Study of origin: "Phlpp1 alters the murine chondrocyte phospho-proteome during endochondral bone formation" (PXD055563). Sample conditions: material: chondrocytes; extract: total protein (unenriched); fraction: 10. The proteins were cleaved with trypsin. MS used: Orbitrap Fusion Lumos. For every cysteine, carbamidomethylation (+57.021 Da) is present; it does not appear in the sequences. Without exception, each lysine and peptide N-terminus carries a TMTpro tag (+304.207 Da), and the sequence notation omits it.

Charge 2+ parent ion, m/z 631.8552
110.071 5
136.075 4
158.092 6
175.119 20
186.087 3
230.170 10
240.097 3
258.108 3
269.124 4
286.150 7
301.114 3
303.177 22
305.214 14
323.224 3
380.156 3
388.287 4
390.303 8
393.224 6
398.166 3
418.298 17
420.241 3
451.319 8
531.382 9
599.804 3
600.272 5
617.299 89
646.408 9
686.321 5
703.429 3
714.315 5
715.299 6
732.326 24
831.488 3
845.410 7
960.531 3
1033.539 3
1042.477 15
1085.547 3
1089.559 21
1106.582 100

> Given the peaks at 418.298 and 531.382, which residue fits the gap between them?
The gap amounts to 113.084; the matching residue is leucine or isoleucine (L/I) at residue mass 113.084.

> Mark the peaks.
* 617.299 = y5
* 732.326 = y6
* 303.177 = y2
* 175.119 = y1
* 418.298 = b1
* 305.214 = cleaved tag
* 646.408 = b3
* 531.382 = b2
* 390.303 = a1
* 286.150 = y2-NH3
* 845.410 = y7
* 715.299 = y6-NH3
* 158.092 = y1-NH3
* 600.272 = y5-NH3
* 714.315 = y6-H2O
* 831.488 = b5
* 258.108 = internal-QE
* 240.097 = internal-QE-H2O
* 703.429 = b4
* 301.114 = internal-N[Deamidated]GQ
* 186.087 = internal-GQ
* 960.531 = b6

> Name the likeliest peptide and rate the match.
1. ILN[Deamidated]GQEQR 0.99

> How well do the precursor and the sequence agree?
The theoretical value, m/z 631.8548, yields a relative error of +0.6 ppm.

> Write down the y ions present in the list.
y1, y2, y5, y6 and y7.

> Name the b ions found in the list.
b1, b2, b3, b4, b5 and b6.